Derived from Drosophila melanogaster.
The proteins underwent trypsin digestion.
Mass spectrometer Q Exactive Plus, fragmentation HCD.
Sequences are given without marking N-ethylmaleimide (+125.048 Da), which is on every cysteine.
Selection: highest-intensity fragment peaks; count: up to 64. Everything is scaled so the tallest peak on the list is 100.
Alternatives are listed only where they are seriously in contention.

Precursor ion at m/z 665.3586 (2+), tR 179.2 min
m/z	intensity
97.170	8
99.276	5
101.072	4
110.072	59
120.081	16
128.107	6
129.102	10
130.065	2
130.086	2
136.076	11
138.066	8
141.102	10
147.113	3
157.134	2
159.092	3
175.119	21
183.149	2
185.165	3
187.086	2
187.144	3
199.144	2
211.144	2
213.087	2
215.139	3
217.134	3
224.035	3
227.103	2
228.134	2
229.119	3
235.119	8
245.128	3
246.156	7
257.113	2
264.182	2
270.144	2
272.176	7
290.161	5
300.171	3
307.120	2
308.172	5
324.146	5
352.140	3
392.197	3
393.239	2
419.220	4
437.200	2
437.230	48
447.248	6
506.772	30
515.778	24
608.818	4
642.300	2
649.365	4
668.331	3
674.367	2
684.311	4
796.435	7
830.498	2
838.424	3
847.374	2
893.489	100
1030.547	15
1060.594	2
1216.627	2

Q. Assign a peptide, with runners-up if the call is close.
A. IWHPFFVLDR
How sure: 99%
Competing matches: none in contention

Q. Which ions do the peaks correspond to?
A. immonium H at 110.07 | immonium F at 120.08 | immonium W at 159.09 | y1 at 175.12 | internal PF-28 at 217.13 | internal LD at 229.12 | internal HP at 235.12 | internal PF at 245.13 | a2 at 272.18 | b2 at 300.17 | internal WH at 324.15 | internal PFF at 392.20 | b3-18 at 419.22 | b3 at 437.23 | y7(2+) at 447.25 | y8-18(2+) at 506.77 | y8(2+) at 515.78 | y9(2+) at 608.82 | y5 at 649.37 | y6 at 796.44 | y7 at 893.49 | y8 at 1030.55 | y9 at 1216.63

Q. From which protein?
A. Endoribonuclease Dcr-2 (Dcr-2, A1ZAW0), residues 813 to 822; it is shared, with other genes numbering 1.

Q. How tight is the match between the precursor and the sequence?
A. m/z calculated: 665.3588. Resulting error: -0.2 ppm.

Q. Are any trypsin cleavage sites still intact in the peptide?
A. There are none.

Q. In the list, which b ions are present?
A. b2 and b3.